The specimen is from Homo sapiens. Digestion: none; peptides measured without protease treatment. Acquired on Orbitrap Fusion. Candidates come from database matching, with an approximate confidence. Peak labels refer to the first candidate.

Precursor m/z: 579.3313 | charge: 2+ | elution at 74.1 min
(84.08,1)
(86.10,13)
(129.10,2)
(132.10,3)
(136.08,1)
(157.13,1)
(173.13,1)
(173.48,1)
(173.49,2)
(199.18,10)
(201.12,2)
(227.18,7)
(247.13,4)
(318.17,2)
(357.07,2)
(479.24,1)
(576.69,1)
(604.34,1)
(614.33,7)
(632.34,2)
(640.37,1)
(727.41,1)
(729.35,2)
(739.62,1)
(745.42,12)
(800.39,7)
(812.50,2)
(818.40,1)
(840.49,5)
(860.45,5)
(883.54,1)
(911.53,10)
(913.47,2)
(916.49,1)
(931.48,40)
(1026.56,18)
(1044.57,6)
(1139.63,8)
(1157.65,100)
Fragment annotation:
- Imm-L/I, 86.10
- y1, 132.10
- internal SL-CO, 173.13
- a2, 199.18
- internal SL, 201.12
- b2, 227.18
- y2, 247.13
- y3, 318.17
- b6, 640.37
- b7, 727.41
- y7, 745.42
- a8, 812.50
- b8, 840.49
- y8, 860.45
- a9, 883.54
- b9, 911.53
- y9-H2O, 913.47
- y9, 931.48
- b10, 1026.56
- y10, 1044.57
- precursor, 1157.65
What it could be:
1. LLADARSLADI (prob. 0.99)
Modified residues: none | Elemental formula: C50H88N14O17 | Calculated monoisotopic mass: 1156.6452 Da | Bonds covered: 9 of 10 | Protein: Proteasome subunit alpha type-3 (PSMA3, P25788) | Protein positions: 81-91 | Observed mass: 1156.648 Da | Order taken from the database: A5-R6